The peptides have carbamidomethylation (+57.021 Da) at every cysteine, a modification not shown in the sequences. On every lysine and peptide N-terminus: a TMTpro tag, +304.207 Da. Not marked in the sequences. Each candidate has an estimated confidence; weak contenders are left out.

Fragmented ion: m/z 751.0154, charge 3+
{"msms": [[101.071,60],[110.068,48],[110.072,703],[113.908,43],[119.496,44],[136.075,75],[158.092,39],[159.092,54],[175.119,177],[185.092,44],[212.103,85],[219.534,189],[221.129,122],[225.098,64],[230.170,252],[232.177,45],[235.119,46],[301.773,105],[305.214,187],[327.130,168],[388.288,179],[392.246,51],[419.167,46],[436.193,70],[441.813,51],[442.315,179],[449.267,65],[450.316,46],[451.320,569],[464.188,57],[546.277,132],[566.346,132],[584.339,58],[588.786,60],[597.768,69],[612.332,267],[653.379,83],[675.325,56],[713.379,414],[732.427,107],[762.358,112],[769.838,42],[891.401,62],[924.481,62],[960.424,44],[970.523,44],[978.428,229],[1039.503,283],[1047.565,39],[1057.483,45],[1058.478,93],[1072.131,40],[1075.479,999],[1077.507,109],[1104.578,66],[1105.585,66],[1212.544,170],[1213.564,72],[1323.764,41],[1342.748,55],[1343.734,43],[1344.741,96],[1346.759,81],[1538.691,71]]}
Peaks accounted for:
175.119	y1
546.277	y4
675.325	y5
762.358	y6
891.401	y7
978.428	y8
1075.479	y9
1212.544	y10
1538.691	y13
769.838	y13^2
392.246	b1
449.267	b2
612.332	b3
713.379	b4
924.481	b6
1039.503	b7
588.786	b8^2
158.092	y1-NH3
960.424	y8-H2O
1057.483	y9-H2O
597.768	y10-H2O^2
584.339	a3
185.092	internal PS
212.103	internal PN
235.119	internal HP
327.130	internal PND
464.188	internal PNDH
110.072	imm. H
136.075	imm. Y
159.092	imm. W
305.214	whole tag
Rank 1: SGYTPNDHPSESEWNAR 99%
Molecular formula: C90[13C]7H140N26[15N]2O34
Monoisotopic mass: 2250.0262 Da
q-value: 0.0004
Observed mass: 2250.024 Da

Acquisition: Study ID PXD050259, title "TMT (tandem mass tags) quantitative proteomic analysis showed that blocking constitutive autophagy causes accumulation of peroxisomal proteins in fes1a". Species: Arabidopsis thaliana. Nine-day-old seedlings were lysed in SDT buffer, digested with trypsin by FASP, and 100 µg peptides per sample were TMT-labelled. The pooled peptides were fractionated and analysed by LC-MS/MS on a Q Exactive HF. The proteins had been digested by trypsin. The spectra come from Q Exactive HF, and fragmentation was by HCD.